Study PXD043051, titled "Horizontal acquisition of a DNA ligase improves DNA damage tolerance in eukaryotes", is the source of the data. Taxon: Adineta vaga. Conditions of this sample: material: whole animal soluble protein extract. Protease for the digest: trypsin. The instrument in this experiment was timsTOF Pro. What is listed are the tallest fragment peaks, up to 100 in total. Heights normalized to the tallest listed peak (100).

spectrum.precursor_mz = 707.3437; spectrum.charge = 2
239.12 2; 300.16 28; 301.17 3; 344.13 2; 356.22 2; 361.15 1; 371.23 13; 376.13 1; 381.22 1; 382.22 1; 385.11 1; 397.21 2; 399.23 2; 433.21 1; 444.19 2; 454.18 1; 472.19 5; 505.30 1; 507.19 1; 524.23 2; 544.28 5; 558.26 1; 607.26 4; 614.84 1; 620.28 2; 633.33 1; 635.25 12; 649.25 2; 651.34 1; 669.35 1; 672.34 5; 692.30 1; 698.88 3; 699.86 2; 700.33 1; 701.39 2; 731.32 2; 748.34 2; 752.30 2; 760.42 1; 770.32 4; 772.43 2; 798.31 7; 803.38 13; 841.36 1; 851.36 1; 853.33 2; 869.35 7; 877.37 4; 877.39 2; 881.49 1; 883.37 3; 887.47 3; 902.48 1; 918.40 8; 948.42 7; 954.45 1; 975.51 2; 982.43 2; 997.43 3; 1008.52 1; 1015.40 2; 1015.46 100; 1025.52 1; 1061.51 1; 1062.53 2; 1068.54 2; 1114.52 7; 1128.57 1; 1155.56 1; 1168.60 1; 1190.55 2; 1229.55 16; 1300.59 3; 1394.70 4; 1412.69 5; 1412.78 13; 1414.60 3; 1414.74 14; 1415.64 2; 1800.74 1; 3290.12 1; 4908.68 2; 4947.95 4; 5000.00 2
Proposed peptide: LADVPDMQYFSK
Match probability: 0.99
Modifications: none; Calculated mass: 1412.6646 Da; Error: +5.8 ppm; Explained intensity: 58%; Backbone bonds with an ion: 9 of 11; Observed mass: 1412.673 Da; Order not shown by the fragments: F10-K12
Matched peaks:
- 1015.46: y8
- 300.16: b3
- 1229.55: y10
- 803.38: y6
- 371.23: a4
- 635.25: int. PDMQY
- 918.40: y7
- 1114.52: y9
- 472.19: int. PDMQ
- 544.28: y4
- 672.34: y5
- 997.43: y8-H2O
- 1300.59: y11
- 399.23: b4
- 344.13: int. PDM
- 381.22: y3